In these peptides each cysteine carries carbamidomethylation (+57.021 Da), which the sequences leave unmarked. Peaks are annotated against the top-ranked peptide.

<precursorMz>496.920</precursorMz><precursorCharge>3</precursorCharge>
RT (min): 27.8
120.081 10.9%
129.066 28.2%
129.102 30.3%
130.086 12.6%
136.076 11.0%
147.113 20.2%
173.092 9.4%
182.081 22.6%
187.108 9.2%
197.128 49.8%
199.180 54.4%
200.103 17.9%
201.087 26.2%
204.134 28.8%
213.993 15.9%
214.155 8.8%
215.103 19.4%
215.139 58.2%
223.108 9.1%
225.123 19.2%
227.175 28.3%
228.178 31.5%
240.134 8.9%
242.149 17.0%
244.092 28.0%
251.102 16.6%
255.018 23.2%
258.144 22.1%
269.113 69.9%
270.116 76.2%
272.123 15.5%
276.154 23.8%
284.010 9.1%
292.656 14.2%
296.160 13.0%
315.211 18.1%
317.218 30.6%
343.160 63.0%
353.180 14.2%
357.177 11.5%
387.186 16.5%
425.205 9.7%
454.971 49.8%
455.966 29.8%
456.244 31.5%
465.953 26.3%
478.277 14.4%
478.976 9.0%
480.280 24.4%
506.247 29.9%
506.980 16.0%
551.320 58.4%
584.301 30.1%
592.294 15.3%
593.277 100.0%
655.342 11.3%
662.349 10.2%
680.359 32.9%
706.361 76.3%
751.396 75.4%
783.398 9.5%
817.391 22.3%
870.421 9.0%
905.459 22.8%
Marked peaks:
129.102,y1-H2O
130.086,y1-NH3
147.113,y1
187.108,a2
215.103,b2
258.144,y2-H2O
276.154,y2
343.160,b3
357.177,int(DQL)
387.186,y3-H2O
456.244,b4
506.247,y4
584.301,b5
593.277,y5
655.342,b6
706.361,y6
783.398,b7
817.391,y7-NH3
905.459,y8
Candidates:
1. VDQLQAQLSTQ[+0.9840]EK (very high)
Modifications: deamidation on Q11; Molecular formula: C62H105N17O25; Theoretical neutral mass: 1487.7468 Da; Backbone bonds with an ion: 10 of 12; Source protein: Calcium-binding and coiled-coil domain-containing protein 2 (CALCOCO2, Q13137); Residues: 230-242; Protein's organism: Homo sapiens; Observed mass: 1487.738 Da

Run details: The sample derives from Homo sapiens. Digestion protease: trypsin. Ions fragmented via HCD.